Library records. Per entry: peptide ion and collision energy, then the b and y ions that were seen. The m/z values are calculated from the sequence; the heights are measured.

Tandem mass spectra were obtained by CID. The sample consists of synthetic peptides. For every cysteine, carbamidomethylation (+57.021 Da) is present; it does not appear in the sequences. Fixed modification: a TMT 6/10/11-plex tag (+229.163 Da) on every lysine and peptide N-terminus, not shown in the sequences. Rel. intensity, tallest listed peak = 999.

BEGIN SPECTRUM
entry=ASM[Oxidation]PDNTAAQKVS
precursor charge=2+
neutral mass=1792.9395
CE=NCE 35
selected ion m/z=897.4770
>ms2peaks
301.2073 / 91 b1, 388.2393 / 161 b2, 535.2748 / 141 b3, 562.3762 / 101 y3, 630.3433 / 20 y10++,
690.4348 / 101 y4, 747.3544 / 343 b5, 761.4719 / 111 y5, 795.4215 / 535 b11++, 832.5090 / 141 y6,
844.9557 / 999 b12++, 861.3974 / 40 b6, 933.5566 / 71 y7, 962.4451 / 40 b7, 1033.4822 / 30 b8,
1047.5996 / 706 y8, 1104.5193 / 50 b9, 1162.6266 / 20 y9, 1232.5779 / 50 b10, 1259.6793 / 515 y10,
1406.7147 / 20 y11, 1493.7467 / 61 y12
END SPECTRUM

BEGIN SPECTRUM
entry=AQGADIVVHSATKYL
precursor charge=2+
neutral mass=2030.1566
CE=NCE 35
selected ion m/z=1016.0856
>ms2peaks
301.2073 / 20 b1, 429.2659 / 50 b2, 486.2874 / 50 b3, 524.8030 / 10 y7++, 557.3245 / 40 b4,
560.8193 / 10 b9++, 574.3373 / 30 y8++, 604.3353 / 20 b10++, 652.4232 / 50 y3, 672.3514 / 529 b5,
680.4135 / 20 y10++, 690.3777 / 10 b12++, 753.4708 / 90 y4, 773.4456 / 40 y12++, 785.4355 / 230 b6,
824.5079 / 30 y5, 869.0066 / 220 b13++, 884.5039 / 999 b7, 911.5400 / 220 y6, 950.5383 / 440 b14++,
983.5723 / 719 b8, 1048.5989 / 260 y7, 1120.6312 / 130 b9, 1147.6672 / 130 y8, 1207.6632 / 10 b10,
1246.7357 / 160 y9, 1278.7003 / 30 b11, 1359.8197 / 220 y10, 1379.7480 / 20 b12, 1474.8467 / 50 y11,
1602.9053 / 30 y13
END SPECTRUM

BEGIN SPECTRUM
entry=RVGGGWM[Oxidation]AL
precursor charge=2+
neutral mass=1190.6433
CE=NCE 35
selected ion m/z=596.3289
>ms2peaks
203.1390 / 40 y2, 328.7057 / 10 b5++, 350.1744 / 30 y3, 386.2713 / 60 b1, 421.7454 / 130 b6++,
485.3397 / 140 b2, 495.2631 / 999 b7++, 530.7816 / 689 b8++, 536.2537 / 10 y4, 542.3612 / 50 b3,
650.2966 / 30 y6, 656.4041 / 50 b5, 707.3181 / 10 y7, 806.3865 / 50 y8, 842.4835 / 120 b6,
989.5189 / 60 b7, 1060.5559 / 20 b8
END SPECTRUM

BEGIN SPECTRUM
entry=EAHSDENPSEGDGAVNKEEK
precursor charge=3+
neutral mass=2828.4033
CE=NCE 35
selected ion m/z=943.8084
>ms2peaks
359.2128 / 70 b1, 376.2757 / 90 y1, 430.2499 / 150 b2, 496.3130 / 20 y4++, 505.3183 / 50 y2,
506.7303 / 30 b7++, 553.3345 / 50 y5++, 555.2567 / 40 b8++, 567.3088 / 90 b3, 602.8687 / 20 y6++,
634.3609 / 70 y3, 638.3873 / 30 y7++, 654.3409 / 80 b4, 666.8980 / 999 y8++, 691.8047 / 10 b11++,
724.4115 / 20 y9++, 749.3182 / 20 b12++, 752.9222 / 130 y10++, 769.3678 / 320 b5, 777.8289 / 40 b13++,
813.3475 / 70 b14++, 817.4435 / 30 y11++, 860.9595 / 30 y12++, 862.8817 / 50 b15++, 898.4104 / 190 b6,
909.4859 / 210 y13++, 919.9031 / 130 b16++, 966.5074 / 90 y14++, 991.6188 / 50 y4, 1012.4533 / 220 b7,
1031.0287 / 200 y15++, 1088.5421 / 60 y16++, 1098.5321 / 50 b17++, 1105.6617 / 60 y5, 1109.5061 / 10 b8,
1132.0581 / 120 y17++, 1163.0533 / 80 b18++, 1196.5381 / 10 b9, 1200.5876 / 90 y18++, 1204.7301 / 40 y6,
1227.5747 / 130 b19++, 1236.1062 / 180 y19++, 1275.7672 / 20 y7, 1325.5807 / 120 b10, 1332.7887 / 90 y8,
1497.6292 / 420 b12, 1504.8372 / 60 y10, 1625.6877 / 20 b14, 1633.8798 / 10 y11, 1724.7561 / 20 b15,
1817.9645 / 10 y13
END SPECTRUM

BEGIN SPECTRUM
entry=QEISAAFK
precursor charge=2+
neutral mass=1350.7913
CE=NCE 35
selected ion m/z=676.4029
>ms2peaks
358.2288 / 320 b1, 376.2757 / 380 y1, 376.7289 / 40 y5++, 487.2714 / 999 b2, 523.3442 / 450 y2,
594.3813 / 340 y3, 600.3555 / 629 b3, 665.4184 / 320 y4, 687.3875 / 300 b4, 752.4504 / 919 y5,
758.4246 / 290 b5, 829.4617 / 450 b6, 865.5345 / 689 y6, 976.5301 / 340 b7, 994.5771 / 699 y7
END SPECTRUM

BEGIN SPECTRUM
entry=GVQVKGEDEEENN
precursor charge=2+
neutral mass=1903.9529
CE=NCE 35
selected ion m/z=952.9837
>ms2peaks
287.1917 / 20 b1, 386.2601 / 40 b2, 514.3187 / 100 b3, 578.8582 / 200 b7++, 613.3871 / 70 b4,
634.2314 / 10 y5, 636.3716 / 999 b8++, 696.3280 / 10 y10++, 700.8929 / 220 b9++, 749.2584 / 10 y6,
765.4142 / 410 b10++, 829.9355 / 480 b11++, 878.3010 / 70 y7, 886.9570 / 589 b12++, 935.3224 / 729 y8,
970.6450 / 80 b5, 1156.7090 / 20 b7, 1271.7360 / 80 b8, 1292.5803 / 40 y9, 1391.6488 / 20 y10,
1400.7786 / 20 b9, 1529.8212 / 20 b10, 1618.7758 / 20 y12, 1658.8638 / 20 b11
END SPECTRUM

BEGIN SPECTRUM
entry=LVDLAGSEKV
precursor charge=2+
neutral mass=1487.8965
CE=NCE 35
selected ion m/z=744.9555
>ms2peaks
343.2543 / 190 b1, 442.3227 / 130 b2, 475.3441 / 190 y2, 557.3496 / 999 b3, 573.8320 / 40 y9++,
604.3867 / 90 y3, 670.4337 / 380 b4, 686.4160 / 519 b9++, 691.4188 / 80 y4, 748.4402 / 20 y5,
798.4922 / 50 b6, 819.4774 / 210 y6, 885.5243 / 50 b7, 932.5614 / 629 y7, 1014.5669 / 100 b8,
1047.5884 / 180 y8, 1146.6567 / 180 y9
END SPECTRUM

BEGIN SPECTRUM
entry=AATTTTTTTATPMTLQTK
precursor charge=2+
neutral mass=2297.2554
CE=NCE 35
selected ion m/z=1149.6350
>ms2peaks
372.2444 / 10 b2, 376.2757 / 90 y1, 473.2921 / 110 b3, 477.3234 / 100 y2, 574.3398 / 80 b4,
605.3820 / 120 y3, 675.3875 / 100 b5, 718.4661 / 70 y4, 776.4351 / 150 b6, 812.4449 / 20 y13++,
819.5137 / 120 y5, 862.9688 / 20 y14++, 877.4828 / 150 b7, 950.5542 / 60 y6, 964.0164 / 20 y16++,
978.5305 / 180 b8, 999.5350 / 30 y17++, 1047.6069 / 999 y7, 1079.5781 / 200 b9, 1150.6154 / 10 b10,
1219.6918 / 290 y9, 1251.6630 / 500 b11, 1320.7395 / 260 y10, 1421.7871 / 240 y11, 1479.7562 / 40 b13,
1522.8348 / 190 y12, 1580.8040 / 40 b14, 1623.8824 / 110 y13, 1693.8879 / 40 b15, 1724.9302 / 90 y14,
1821.9465 / 40 b16, 1825.9779 / 70 y15, 1922.9943 / 40 b17, 1927.0255 / 10 y16
END SPECTRUM

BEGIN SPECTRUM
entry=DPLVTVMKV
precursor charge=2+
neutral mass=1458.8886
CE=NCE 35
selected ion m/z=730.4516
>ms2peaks
345.1971 / 709 b1, 442.2499 / 40 b2, 475.3441 / 130 y2, 555.3340 / 180 b3, 558.3566 / 10 y8++,
606.3846 / 290 y3, 654.4024 / 310 b4, 671.9120 / 599 b8++, 705.4531 / 150 y4, 755.4501 / 100 b5,
806.5007 / 490 y5, 854.5185 / 110 b6, 905.5692 / 170 y6, 985.5590 / 90 b7, 1018.6532 / 30 y7,
1115.7059 / 999 y8
END SPECTRUM

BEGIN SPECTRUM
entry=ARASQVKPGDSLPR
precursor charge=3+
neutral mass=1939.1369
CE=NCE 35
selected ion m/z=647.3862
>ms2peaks
272.1717 / 30 y2, 385.2558 / 10 y3, 457.3084 / 30 b2, 472.2878 / 789 y4, 528.3455 / 10 b3,
549.8271 / 30 y8++, 587.3148 / 20 y5, 599.3613 / 30 y9++, 600.3849 / 210 b7++, 615.3776 / 50 b4,
677.4220 / 20 b9++, 734.9354 / 999 b10++, 741.3890 / 130 y7, 742.4252 / 60 y12++, 743.4362 / 30 b5,
778.4515 / 50 b11++, 820.4757 / 10 y13++, 834.9935 / 120 b12++, 842.5046 / 20 b6, 883.5199 / 130 b13++
END SPECTRUM

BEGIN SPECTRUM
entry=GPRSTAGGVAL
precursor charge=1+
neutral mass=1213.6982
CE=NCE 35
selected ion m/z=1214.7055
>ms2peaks
384.2444 / 21 b2, 540.3455 / 250 b3, 627.3776 / 94 b4, 675.3672 / 10 y8, 728.4252 / 166 b5,
799.4623 / 166 b6, 831.4683 / 42 y9, 856.4838 / 229 b7, 913.5053 / 156 b8, 928.5211 / 406 y10,
1012.5737 / 312 b9, 1083.6108 / 999 b10
END SPECTRUM

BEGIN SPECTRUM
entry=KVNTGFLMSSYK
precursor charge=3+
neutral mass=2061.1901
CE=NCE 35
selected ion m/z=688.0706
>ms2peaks
294.2177 / 20 b1++, 343.7519 / 30 b2++, 376.2757 / 180 y1, 400.7733 / 110 b3++, 451.2972 / 100 b4++,
479.2675 / 20 y6++, 479.8079 / 440 b5++, 539.3391 / 839 y2, 553.3422 / 839 b6++, 587.4281 / 90 b1,
609.8842 / 999 b7++, 626.3711 / 450 y3, 675.4044 / 200 b8++, 713.4031 / 789 y4, 718.9204 / 390 b9++,
762.4365 / 150 b10++, 800.5394 / 40 b3, 843.9681 / 40 b11++, 844.4436 / 619 y5, 901.5871 / 20 b4,
957.5276 / 190 y6, 958.6086 / 130 b5, 1104.5961 / 40 y7, 1105.6770 / 90 b6, 1161.6176 / 50 y8,
1218.7611 / 50 b7, 1262.6653 / 20 y9, 1349.8015 / 10 b8, 1376.7081 / 10 y10
END SPECTRUM

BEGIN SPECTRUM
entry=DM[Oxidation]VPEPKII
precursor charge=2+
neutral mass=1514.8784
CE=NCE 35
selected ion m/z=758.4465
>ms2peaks
345.1971 / 200 b1, 492.2325 / 160 b2, 586.3516 / 10 y8++, 591.3010 / 310 b3, 602.4438 / 10 y3,
636.3571 / 350 b7++, 688.3537 / 10 b4, 692.8992 / 430 b8++, 699.4966 / 679 y4, 817.3963 / 290 b5,
828.5392 / 30 y5, 925.5920 / 999 y6, 1024.6604 / 100 y7, 1171.6958 / 80 y8
END SPECTRUM

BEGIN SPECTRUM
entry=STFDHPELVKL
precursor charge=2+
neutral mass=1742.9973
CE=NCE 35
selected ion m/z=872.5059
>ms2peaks
317.2022 / 20 b1, 418.2499 / 20 b2, 489.3598 / 110 y2, 565.3184 / 40 b3, 588.4282 / 60 y3,
590.3504 / 10 y8++, 628.3297 / 10 b9++, 663.8846 / 10 y9++, 680.3453 / 999 b4, 701.5123 / 110 y4,
714.4084 / 30 y10++, 806.9586 / 290 b10++, 817.4042 / 290 b5, 830.5549 / 80 y5, 927.6076 / 460 y6,
1043.4995 / 50 b7, 1064.6665 / 589 y7, 1156.5836 / 40 b8, 1179.6935 / 50 y8, 1255.6520 / 70 b9,
1326.7620 / 30 y9, 1427.8096 / 20 y10
END SPECTRUM